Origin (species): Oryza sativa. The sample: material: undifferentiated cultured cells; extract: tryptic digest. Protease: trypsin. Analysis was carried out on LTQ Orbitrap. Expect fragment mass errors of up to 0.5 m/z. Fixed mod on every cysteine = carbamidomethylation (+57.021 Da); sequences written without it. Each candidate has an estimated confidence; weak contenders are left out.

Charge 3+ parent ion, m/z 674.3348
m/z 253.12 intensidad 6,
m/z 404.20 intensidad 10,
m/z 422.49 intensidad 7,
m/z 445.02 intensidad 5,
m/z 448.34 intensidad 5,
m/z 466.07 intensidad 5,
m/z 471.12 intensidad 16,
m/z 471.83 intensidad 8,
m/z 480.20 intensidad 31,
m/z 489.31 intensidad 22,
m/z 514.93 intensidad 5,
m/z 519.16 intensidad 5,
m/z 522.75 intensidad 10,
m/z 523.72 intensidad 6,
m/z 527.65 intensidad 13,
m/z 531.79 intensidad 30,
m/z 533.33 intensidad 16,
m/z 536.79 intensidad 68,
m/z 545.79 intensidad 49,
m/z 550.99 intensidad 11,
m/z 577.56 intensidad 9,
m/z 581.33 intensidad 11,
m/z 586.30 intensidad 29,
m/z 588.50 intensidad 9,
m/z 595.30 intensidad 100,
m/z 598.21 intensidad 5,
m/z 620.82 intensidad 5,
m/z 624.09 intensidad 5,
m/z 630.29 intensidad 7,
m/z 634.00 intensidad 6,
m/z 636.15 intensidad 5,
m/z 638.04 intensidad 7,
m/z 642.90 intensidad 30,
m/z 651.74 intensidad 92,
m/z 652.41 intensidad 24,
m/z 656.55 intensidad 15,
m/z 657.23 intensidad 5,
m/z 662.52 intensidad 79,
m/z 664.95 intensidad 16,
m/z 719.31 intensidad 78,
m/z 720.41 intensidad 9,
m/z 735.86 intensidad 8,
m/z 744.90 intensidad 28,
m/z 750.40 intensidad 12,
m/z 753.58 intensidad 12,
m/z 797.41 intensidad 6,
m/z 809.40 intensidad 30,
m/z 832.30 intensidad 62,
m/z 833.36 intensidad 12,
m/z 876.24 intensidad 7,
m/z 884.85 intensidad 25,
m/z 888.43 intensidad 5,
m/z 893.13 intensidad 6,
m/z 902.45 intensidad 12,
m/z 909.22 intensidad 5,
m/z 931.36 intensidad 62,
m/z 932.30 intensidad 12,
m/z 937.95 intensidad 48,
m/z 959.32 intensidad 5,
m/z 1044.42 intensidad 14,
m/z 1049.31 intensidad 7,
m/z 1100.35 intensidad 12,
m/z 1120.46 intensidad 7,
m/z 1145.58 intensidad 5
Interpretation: DHGGVHDGTTIVLWEWAK
Conf.: 99%
Modified residues: none
Chemical formula: C92H133N25O27
Precursor mass error: +1.1 ppm
Bonds covered: 13 of 17
Peak labels: 404.20 = y(3) +WAK, 533.33 = y(4) +E, 719.31 = y(5) +W, 832.30 = y(6) +L, 931.36 = y(7) +V, 1044.42 = y(8) +I, 522.75 = y(8)^2, 1145.58 = y(9) +T, 652.41 = y(11)^2 +GT, 884.85 = y(16)^2, 636.15 = y(17)^3 +H, 253.12 = b(2) +DH, 466.07 = b(5) +GGV, 876.24 = b(9), 489.31 = b(10)^2 +T, 545.79 = b(11)^2 +I, 595.30 = b(12)^2 +V, 651.74 = b(13)^2 +L, 744.90 = b(14)^2 +W, 809.40 = b(15)^2 +E, 902.45 = b(16)^2 +W, 937.95 = b(17)^2 +A, 959.32 = b(10)-H2O, 480.20 = b(10)-H2O^2, 536.79 = b(11)-H2O^2, 586.30 = b(12)-H2O^2, 642.90 = b(13)-H2O^2, 735.86 = b(14)-H2O^2, 720.41 = y(5) isotope, 833.36 = y(6) isotope, 932.30 = y(7) isotope